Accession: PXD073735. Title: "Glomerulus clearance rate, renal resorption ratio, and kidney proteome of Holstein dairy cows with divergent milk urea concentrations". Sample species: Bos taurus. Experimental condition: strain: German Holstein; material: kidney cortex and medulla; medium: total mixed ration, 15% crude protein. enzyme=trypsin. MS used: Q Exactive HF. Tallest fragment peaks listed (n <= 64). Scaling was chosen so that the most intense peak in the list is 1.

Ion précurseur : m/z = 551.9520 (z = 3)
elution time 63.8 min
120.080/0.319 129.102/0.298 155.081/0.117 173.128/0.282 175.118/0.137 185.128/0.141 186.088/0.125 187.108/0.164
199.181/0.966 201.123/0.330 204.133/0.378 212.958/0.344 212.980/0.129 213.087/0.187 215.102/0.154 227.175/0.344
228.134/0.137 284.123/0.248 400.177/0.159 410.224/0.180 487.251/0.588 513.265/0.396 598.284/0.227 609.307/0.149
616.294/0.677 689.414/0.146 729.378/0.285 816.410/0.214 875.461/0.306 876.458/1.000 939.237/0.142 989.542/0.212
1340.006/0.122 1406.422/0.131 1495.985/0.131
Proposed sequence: VDINAPDLSLEGPEGK
Conf.: fairly high, 90%
Modifications: none
Precursor error: +5.1 ppm
Explained intensity: 37%
Cleavages seen: 7 of 15
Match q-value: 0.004
Protein match: AHNAK nucleoprotein (AHNAK, A0A3Q1NE82)
Species: Bos taurus
Order taken from the database: V1-D2, I3-A5, P6-L8, G12-E14, G15-K16
Ion assignments: 129.10 = y1-H2O, 187.11 = a2, 204.13 = y2, 215.10 = b2, 284.12 = int. APD, 487.25 = y5, 513.27 = b5, 598.28 = y6-H2O, 616.29 = y6, 729.38 = y7, 816.41 = y8